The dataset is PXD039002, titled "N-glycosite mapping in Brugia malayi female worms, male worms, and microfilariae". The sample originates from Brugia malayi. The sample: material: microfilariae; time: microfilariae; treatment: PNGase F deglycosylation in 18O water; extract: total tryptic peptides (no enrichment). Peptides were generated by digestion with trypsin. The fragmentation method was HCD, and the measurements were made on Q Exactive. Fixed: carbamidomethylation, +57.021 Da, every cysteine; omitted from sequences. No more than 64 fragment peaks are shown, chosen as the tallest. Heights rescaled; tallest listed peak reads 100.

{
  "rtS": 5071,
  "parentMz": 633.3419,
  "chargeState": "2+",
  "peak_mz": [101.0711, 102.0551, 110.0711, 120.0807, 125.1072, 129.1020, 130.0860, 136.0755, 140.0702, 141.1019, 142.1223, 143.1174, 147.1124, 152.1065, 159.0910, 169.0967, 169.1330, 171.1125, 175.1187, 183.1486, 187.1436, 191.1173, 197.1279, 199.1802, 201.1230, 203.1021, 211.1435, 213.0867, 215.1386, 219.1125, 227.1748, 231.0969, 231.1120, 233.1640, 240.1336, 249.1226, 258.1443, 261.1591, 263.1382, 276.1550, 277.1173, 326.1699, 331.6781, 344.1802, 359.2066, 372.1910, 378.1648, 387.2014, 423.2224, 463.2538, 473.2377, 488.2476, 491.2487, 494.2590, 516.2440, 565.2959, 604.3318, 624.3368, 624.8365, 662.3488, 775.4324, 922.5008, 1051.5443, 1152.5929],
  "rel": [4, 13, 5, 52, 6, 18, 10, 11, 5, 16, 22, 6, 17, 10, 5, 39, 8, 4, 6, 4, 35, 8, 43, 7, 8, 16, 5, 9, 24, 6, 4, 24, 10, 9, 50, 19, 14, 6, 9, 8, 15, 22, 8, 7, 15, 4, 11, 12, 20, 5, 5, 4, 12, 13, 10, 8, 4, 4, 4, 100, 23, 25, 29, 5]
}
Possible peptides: {"LTEFLPAAFEK": 0.99}
Modified residues: none
Molecular formula: C61H92N12O17
Calculated mass: 1264.6703 Da
Error: -0.9 ppm
Intensity explained: 84%
Bonds covered: 10 of 10
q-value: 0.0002
Precursor neutral mass: 1264.669 Da
Stretches of unproven order: none
Assignments: 102.06 imm E | 120.08 imm F | 129.10 y1-18 | 130.09 y1-17 | 141.10 internal PA-28 | 147.11 y1 | 169.10 internal PA | 183.15 internal LP-28 | 187.14 a2 | 191.12 internal AF-28 | 197.13 b2-18 | 203.10 internal TE-28 | 211.14 internal LP | 213.09 internal TE-18 | 215.14 b2 | 219.11 internal AF | 231.10 internal TE | 233.16 internal FL-28 | 240.13 internal PAA | 249.12 internal EF-28 | 258.14 y2-18 | 261.16 internal FL | 276.16 y2 | 277.12 internal EF | 326.17 b3-18 | 331.68 y6^2 | 344.18 b3 | 378.16 internal TEF | 387.20 internal PAAF | 423.22 y3 | 463.25 a4 | 473.24 b4-18 | 491.25 b4 | 494.26 y4 | 516.24 internal PAAFE | 565.30 y5 | 604.33 b5 | 624.34 precursor-18^2 | 624.84 precursor-18^2 M+1 | 662.35 y6 | 775.43 y7 | 922.50 y8 | 1051.54 y9 | 1152.59 y10